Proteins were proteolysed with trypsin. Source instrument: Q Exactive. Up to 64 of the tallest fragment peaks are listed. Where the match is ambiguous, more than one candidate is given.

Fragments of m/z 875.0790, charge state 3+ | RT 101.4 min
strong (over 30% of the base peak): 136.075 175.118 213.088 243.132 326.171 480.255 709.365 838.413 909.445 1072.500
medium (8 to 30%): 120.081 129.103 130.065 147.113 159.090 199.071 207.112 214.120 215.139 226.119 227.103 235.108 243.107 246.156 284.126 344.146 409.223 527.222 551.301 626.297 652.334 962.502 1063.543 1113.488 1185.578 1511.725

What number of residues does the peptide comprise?
Peptide length = 24 residues.

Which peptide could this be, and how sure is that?
ESEPEWNVAAPDLLYAEGTAAYAR, high, 99%

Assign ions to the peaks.
Y immonium at 136.075, W immonium at 159.090, y1 at 175.118, b2-H2O at 199.071, int(YA-CO) at 207.112, int(PD) at 213.088, int(NV) at 214.120, int(EP) at 227.103, int(YA) at 235.108, y2 at 246.156, int(APD) at 284.126, int(PDL) at 326.171, y3 at 409.223, y4 at 480.255, int(PEWN) at 527.222, y5 at 551.301, int(PEWNV) at 626.297, y6 at 652.334, y7 at 709.365, y8 at 838.413, y9 at 909.445, y10 at 1072.500, b10 at 1113.488, y11 at 1185.578

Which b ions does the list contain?
b10.

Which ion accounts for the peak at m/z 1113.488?
m/z 1113.488: b10, the first 10 residues (ESEPEWNVAA), charge 1+.